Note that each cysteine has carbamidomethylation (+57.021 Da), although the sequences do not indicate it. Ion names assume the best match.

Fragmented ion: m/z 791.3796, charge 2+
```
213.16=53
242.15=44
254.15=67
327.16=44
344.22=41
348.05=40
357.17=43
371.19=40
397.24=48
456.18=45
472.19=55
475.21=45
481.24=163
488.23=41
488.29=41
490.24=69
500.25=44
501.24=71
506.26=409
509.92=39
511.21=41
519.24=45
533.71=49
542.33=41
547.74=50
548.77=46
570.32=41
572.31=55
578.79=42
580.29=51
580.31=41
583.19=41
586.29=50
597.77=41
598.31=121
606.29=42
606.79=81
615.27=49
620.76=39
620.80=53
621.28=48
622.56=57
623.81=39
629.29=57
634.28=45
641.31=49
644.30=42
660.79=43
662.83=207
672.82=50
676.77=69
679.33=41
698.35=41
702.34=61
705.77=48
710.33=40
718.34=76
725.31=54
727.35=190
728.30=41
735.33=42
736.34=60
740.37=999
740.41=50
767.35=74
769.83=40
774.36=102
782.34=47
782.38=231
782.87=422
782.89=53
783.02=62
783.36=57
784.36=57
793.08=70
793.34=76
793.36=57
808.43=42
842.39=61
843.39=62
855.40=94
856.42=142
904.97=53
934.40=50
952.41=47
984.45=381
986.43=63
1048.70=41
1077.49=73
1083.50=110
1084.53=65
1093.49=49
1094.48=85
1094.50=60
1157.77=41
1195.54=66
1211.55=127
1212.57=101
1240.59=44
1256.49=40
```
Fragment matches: QL internal = 242.15; QVE internal = 357.17; b3 = 371.19; b4-H2O = 481.24; y4 = 506.26; a5 = 570.32; b5-H2O = 580.31; y10-NH3^2 = 597.77; b5 = 598.31; y10^2 = 606.29; y11^2 = 662.83; b6-NH3 = 710.33; y12-NH3^2 = 718.34; b6 = 727.35; y6 = 740.37; p-H2O^2 = 782.38; p-NH3^2 = 782.87; b7 = 842.39; b7 13C = 843.39; y7 = 855.40; y8 = 984.45; y9 = 1083.50; y10 = 1211.55
Plausible peptides:
1) EQLQVEDPHPSFR 99%
Modifications: none
Monoisotopic mass: 1580.7583 Da
Error: -8.6 ppm
Intensity explained: 49%
Backbone bonds with an ion: 7 of 12
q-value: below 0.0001
Measured neutral mass: 1580.745 Da
Specificity: one end was not made by the enzyme
Order not shown by the fragments: E1-Q2, P8-H9, P10-R13

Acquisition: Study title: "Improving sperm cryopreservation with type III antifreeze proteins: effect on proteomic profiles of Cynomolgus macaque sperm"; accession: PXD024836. Recorded for this sample: organism: Macaca fascicularis; material: sperm. Digestion protease: trypsin. Acquisition was done on timsTOF Pro.